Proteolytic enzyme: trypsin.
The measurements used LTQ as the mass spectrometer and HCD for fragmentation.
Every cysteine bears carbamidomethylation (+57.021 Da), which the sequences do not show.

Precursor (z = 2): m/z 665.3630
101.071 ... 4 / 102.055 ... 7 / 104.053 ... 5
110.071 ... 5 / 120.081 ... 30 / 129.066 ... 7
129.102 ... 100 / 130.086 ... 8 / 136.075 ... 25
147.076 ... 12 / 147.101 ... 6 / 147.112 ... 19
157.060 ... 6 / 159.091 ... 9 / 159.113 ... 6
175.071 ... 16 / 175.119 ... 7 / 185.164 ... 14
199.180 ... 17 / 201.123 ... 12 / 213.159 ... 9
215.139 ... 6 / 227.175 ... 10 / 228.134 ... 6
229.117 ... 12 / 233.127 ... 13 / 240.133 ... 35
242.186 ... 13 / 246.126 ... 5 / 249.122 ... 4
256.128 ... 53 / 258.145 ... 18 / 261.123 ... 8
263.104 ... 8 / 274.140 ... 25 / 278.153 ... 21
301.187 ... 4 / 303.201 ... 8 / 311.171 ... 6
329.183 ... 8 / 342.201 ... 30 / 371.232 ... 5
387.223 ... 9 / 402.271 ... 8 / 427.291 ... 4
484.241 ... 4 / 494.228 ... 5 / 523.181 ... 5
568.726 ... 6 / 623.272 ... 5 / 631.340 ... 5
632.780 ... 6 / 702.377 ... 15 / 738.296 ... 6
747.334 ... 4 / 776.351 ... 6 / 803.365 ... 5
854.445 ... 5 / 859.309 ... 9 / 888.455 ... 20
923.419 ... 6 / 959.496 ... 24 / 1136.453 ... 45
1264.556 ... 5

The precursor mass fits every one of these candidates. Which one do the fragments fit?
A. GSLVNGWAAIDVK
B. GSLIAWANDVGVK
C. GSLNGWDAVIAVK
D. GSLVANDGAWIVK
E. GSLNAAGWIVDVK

Best fit: B
The matched b and y ions number 2 for A, 9 for B, 2 for C, 2 for D and 2 for E.

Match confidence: high
What each peak is:
147.112 y1 +K
303.201 y3 +GV
402.271 y4 +V
631.340 y6 +ND
702.377 y7 +A
888.455 y8 +W
959.496 y9 +A
258.145 b3 +GSL
371.232 b4 +I
129.102 y1-H2O
130.086 y1-NH3
240.133 b3-H2O
159.091 imm W